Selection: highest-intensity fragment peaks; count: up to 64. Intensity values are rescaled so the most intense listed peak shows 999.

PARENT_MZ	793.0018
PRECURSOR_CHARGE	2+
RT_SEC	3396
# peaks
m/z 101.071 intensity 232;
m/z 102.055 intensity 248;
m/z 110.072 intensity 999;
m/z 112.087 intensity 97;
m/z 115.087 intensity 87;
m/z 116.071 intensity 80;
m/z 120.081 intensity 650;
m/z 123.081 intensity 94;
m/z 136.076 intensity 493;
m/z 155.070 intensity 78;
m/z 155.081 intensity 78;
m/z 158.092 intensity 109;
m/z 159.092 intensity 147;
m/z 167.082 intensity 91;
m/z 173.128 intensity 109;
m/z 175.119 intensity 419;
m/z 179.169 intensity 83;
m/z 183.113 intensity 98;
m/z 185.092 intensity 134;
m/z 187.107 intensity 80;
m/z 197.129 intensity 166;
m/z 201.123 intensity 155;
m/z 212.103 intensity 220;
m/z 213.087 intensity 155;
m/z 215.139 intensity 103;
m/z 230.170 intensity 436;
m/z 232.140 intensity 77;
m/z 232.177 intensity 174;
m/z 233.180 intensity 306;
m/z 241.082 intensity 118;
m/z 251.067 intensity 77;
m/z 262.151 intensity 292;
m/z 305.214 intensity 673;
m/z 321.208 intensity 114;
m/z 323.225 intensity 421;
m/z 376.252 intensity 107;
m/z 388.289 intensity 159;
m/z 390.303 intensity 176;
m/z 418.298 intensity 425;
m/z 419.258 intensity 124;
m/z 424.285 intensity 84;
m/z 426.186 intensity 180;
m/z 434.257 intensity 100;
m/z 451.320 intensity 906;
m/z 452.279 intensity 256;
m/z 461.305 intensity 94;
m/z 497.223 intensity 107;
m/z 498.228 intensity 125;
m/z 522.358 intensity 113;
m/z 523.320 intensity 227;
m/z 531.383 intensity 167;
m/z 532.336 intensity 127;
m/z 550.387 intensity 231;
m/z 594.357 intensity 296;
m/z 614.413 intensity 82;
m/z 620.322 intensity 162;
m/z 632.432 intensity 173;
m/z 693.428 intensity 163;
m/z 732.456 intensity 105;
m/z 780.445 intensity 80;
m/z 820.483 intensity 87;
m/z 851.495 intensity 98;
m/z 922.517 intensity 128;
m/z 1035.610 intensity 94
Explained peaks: 120.081 [F immonium], 305.214 [whole tag], 424.285 [a1], 451.320 [y1], 452.279 [b1], 523.320 [b2], 550.387 [y2], 594.357 [b3], 693.428 [b4], 780.445 [b5], 851.495 [b6], 922.517 [b7], 1035.610 [b8]
Peptide call: (tmtpro)-FAAVSAAIVK(tmtpro)
Match confidence: firm, 99%
Modifications: a TMTpro tag on the N-terminus and a TMTpro tag on K10 | Mass error: -0.4 ppm | Bond coverage: 9 of 9 | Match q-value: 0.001 | Protein: Acetyl-CoA acetyltransferase, cytosolic (ACAT2, Q9BWD1) | Neutral mass: 1583.989 Da | Cleavage: one end was not made by the enzyme | Residues the ladder does not order: none

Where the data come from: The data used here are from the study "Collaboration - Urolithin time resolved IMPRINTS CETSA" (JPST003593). The sample was prepared from Homo sapiens. The sample: strain: HEK293; material: cells; fraction: 2. Protease: trypsin. The instrument was Q Exactive, and the fragmentation method was HCD.